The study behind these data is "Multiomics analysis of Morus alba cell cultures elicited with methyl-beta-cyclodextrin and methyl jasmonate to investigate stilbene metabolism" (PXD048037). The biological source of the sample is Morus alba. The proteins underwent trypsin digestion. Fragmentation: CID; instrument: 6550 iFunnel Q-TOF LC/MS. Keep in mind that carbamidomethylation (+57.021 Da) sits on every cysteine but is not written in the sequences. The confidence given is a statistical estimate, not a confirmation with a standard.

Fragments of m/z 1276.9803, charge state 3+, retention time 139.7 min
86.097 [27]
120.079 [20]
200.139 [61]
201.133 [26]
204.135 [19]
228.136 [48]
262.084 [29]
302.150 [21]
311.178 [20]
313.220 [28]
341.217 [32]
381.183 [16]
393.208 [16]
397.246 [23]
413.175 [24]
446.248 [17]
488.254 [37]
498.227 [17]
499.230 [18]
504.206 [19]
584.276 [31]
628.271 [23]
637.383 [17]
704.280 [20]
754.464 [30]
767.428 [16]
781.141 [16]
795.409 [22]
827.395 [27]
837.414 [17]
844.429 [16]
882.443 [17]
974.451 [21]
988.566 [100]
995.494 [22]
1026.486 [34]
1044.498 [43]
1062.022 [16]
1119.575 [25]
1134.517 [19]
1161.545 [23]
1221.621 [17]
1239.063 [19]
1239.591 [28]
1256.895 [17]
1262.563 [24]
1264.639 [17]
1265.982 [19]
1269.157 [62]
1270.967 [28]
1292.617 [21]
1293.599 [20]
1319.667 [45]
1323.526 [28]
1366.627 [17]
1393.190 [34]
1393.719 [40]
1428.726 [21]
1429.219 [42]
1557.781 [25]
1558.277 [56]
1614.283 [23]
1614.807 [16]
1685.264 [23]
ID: NILTCLEEAFTPFGISDWNSLFWVPHPGGAAILR [probable]
Molecular formula: C179H262N44O48S; Intensity explained: 54%; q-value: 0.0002; Protein match: Stilbene synthase 6 (STS6, A0A1B2LQT2); Observed mass: 3827.919 Da
Peaks accounted for: y10+ 988.566 | y23++ 1269.157 | a2+ 200.139 | y28++ 13C 1558.277 | b2+ 228.136 | y24++ 1319.667 | b9+ 1044.498 | y26++ 13C 1429.219 | int ILTC 488.254 | b9-H2O+ 1026.486 | y25++ 1393.190 | b3+ 341.217 | b5-H2O+ 584.276 | y8+ 754.464 | int TC 262.084 | prec-H2O+++ 1270.967 | a3+ 313.220 | b7-NH3+ 827.395 | Imm-L/I 86.097 | y28++ 1557.781 | int PFG 302.150 | y26++ 1428.726 | b11+ 1292.617 | Imm-F 120.079 | y14++ 767.428 | b7+ 844.429